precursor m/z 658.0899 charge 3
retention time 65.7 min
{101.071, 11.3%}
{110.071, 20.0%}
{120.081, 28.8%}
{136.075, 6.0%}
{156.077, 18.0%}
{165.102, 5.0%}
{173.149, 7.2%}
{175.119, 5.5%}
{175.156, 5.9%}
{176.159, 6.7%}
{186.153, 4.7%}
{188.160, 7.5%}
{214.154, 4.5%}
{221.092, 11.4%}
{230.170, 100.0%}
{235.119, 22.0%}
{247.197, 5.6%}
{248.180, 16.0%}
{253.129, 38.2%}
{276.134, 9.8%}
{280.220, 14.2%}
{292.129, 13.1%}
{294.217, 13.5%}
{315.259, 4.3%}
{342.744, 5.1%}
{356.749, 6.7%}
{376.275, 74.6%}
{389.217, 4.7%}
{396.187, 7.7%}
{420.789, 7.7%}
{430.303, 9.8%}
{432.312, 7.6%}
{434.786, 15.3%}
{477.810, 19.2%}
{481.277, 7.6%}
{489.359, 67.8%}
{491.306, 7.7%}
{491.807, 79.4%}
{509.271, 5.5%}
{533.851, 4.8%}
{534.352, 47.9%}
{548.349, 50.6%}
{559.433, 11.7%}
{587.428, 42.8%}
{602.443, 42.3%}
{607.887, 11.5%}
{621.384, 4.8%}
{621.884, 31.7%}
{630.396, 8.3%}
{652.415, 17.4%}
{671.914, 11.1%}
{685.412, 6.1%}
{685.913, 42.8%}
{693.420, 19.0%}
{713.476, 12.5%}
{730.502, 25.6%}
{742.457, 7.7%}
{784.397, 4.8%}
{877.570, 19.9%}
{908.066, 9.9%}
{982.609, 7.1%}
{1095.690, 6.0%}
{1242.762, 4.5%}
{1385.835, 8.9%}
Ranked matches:
#1 [TMT6plex]-K[TMT6plex]PPSNLFQIIK[TMT6plex], probability 99%
Mods: a TMT 6/10/11-plex tag on the N-terminus, a TMT 6/10/11-plex tag on K1 and a TMT 6/10/11-plex tag on K11
Chemical formula: C85[13C]12H161N18[15N]3O21
Precursor error: -0.5 ppm
Share of listed intensity explained: 66%
Bonds covered: 9 of 10
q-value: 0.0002
Protein match: calpain-2 (CAPN11, I3JJX0)
Residues: 219-229
Observed mass: 1971.248 Da
Stretches of unproven order: P3-S4
Peaks accounted for: 230.170 = whole tag, 491.807 = b5^2, 376.275 = y1, 489.359 = y2, 548.349 = b6^2, 587.428 = b1, 685.913 = b8^2, 602.443 = y3, 621.884 = b7^2, 120.081 = immonium F, 730.502 = y4, 877.570 = y5, 693.420 = y10^2, 652.415 = p-17^3, 434.786 = b4^2, 294.217 = b1^2, 713.476 = y4-17, 559.433 = a1, 101.071 = immonium Q, 276.134 = internal FQ, 1385.835 = y10, 396.187 = internal PPSN, 742.457 = b9^2, 982.609 = b5, 1095.690 = b6, 509.271 = internal PPSNL, 342.744 = b2^2, 389.217 = internal LFQ, 1242.762 = b7

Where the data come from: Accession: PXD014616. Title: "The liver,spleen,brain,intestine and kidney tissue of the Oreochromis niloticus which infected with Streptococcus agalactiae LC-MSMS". The analysed material came from Oreochromis niloticus niloticus. Experimental condition: fraction: 10. Digestion was done with trypsin. Recorded with HCD fragmentation (instrument: Q Exactive).